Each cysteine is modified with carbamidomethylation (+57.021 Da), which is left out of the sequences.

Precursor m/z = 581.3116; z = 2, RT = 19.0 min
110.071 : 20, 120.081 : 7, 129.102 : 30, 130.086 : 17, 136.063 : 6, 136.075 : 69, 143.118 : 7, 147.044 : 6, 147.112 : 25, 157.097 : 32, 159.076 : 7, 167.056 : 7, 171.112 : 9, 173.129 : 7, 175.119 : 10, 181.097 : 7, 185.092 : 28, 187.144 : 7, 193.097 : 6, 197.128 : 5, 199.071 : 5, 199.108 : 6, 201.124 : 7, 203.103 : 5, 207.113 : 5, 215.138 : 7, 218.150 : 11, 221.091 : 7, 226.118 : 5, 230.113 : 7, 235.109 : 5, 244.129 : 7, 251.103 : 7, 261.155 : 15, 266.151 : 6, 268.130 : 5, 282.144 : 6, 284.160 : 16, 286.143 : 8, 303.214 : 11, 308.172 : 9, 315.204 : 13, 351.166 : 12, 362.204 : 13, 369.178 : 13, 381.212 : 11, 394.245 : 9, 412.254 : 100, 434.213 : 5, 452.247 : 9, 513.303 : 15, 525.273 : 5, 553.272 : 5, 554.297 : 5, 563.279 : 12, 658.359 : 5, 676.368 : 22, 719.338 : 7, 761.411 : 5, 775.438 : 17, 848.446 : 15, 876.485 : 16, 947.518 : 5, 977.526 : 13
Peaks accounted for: 147.112 [y1], 218.150 [y2], 315.204 [y3], 412.254 [y4], 513.303 [y5], 676.368 [y6], 775.438 [y7], 876.485 [y8], 977.526 [y9], 185.092 [b2], 286.143 [b3], 129.102 [y1-18], 130.086 [y1-17], 201.124 [y2-17], 394.245 [y4-18], 658.359 [y6-18], 268.130 [b3-18], 369.178 [b4-18], 157.097 [a2], 171.112 [int. PT-28], 181.097 [int. PT-18], 199.108 [int. PT], 203.103 [int. TT], 266.151 [int. PPA], 136.075 [Imm-Y]
Candidate sequences:
1. SPTTVYTPPAK | confident, 99%
Modified residues: none | Molecular formula: C53H84N12O17 | Theoretical neutral mass: 1160.6077 Da | Error: +0.8 ppm | Matched intensity: 61% | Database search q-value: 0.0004 | Neutral mass: 1160.609 Da | Residues the ladder does not order: S1-P2

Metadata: Digest: trypsin. The measurements used Q Exactive as the mass spectrometer and HCD for fragmentation.